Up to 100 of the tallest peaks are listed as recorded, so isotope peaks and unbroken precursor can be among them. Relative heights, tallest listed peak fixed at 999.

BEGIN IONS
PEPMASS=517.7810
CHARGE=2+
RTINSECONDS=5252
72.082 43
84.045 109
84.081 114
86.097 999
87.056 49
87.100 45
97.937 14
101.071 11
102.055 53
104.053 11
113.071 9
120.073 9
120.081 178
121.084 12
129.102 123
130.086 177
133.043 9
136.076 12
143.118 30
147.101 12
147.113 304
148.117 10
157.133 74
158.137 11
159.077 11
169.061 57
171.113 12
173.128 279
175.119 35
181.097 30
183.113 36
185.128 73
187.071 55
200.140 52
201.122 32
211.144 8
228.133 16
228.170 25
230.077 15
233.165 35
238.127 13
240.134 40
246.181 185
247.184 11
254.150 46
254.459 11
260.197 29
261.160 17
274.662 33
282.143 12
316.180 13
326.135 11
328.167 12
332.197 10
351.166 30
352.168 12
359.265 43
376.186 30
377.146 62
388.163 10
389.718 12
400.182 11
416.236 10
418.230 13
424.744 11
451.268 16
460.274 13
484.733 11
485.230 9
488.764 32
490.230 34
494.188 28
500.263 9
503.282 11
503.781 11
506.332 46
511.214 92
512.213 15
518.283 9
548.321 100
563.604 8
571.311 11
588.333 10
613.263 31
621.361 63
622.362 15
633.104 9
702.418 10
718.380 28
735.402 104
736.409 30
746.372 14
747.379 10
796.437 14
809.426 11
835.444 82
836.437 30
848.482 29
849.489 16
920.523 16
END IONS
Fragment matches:
mz,ion
86.097,Imm-L/I
147.113,y1
246.181,y2
120.081,Imm-F
130.086,y1-NH3
129.102,y1-H2O
84.081,Imm-K-NH3
84.045,Imm-E-H2O
735.402,y6
511.214,b5-H2O
621.361,y5
377.146,int. NDF
169.061,b2-H2O
187.071,b2
102.055,a1
200.140,int. LN-CO
87.056,Imm-N
506.332,y4
87.100,Imm-L/I 13C
72.082,Imm-V
359.265,y3
233.165,int. FI-CO
490.230,int. LNDF
376.186,int. DFI
736.409,y6 13C
143.118,int. GL-CO
848.482,y7
718.380,y6-NH3
228.170,y2-H2O
261.160,int. FI
228.133,int. LN
849.489,y7 13C
622.362,y5 13C
230.077,int. ND
512.213,b5-H2O 13C
171.113,int. GL
282.143,b3-H2O
121.084,Imm-F 13C
400.182,int. GLND
247.184,y2 13C
159.077,a2
424.744,y7^2
148.117,y1 13C
416.236,y7-NH3^2
Peptide call: EGLNDFIVK
Est. probability: 0.99
Mods: none
Theoretical neutral mass: 1033.5444 Da
Order taken from the database: E1-G2

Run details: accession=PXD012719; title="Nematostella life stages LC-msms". Organism of origin: Nematostella vectensis. The enzyme used for digestion was trypsin. How were the spectra acquired? On Q Exactive, using HCD.